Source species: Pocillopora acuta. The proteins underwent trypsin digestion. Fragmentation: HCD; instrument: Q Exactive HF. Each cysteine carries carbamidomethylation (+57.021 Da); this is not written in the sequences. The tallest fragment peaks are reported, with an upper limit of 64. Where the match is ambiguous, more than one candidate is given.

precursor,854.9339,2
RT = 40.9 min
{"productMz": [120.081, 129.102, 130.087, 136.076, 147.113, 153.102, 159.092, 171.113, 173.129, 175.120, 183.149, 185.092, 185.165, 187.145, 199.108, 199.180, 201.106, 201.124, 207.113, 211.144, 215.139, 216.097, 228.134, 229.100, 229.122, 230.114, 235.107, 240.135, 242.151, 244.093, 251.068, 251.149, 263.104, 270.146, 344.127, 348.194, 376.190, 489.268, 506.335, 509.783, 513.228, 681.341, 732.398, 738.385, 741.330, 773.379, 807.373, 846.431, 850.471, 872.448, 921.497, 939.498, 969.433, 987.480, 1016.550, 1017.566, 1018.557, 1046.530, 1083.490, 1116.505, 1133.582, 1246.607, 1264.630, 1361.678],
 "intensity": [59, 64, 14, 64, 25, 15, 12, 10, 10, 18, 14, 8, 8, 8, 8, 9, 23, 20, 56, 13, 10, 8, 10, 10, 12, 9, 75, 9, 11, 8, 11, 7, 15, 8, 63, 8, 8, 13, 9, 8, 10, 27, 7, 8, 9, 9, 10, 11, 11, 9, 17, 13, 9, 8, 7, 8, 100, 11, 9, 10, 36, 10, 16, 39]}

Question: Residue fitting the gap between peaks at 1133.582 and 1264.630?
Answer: The step is 131.048; methionine (M) has residue mass 131.040 and matches it.

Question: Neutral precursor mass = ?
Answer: The calculation (m/z − 1.00728) × 2 returns 1707.853 Da.

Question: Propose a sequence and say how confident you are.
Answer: AYLPMDPATQDLFVK [99%]

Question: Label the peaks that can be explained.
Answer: immonium F 120.081, y1-H2O+ 129.102, y1-NH3+ 130.087, immonium Y 136.076, y1+ 147.113, int. LP-CO 183.149, int. PM-CO 201.106, a2+ 207.113, int. LP 211.144, int. QD-CO 216.097, int. PM 229.100, int. TQ 230.114, b2+ 235.107, int. QD 244.093, int. PAT 270.146, int. PMD 344.127, b3+ 348.194, int. DLF 376.190, y4+ 506.335, y9++ 509.783, int. PATQD 513.228, y12++ 681.341, y6-NH3+ 732.398, prec-NH3++ 846.431, y7+ 850.471, y8+ 921.497, y9+ 1018.557, y10+ 1133.582, y11-H2O+ 1246.607, y11+ 1264.630, y12+ 1361.678

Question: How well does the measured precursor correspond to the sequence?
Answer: The calculated m/z comes out at 854.9344, for an error of -0.6 ppm.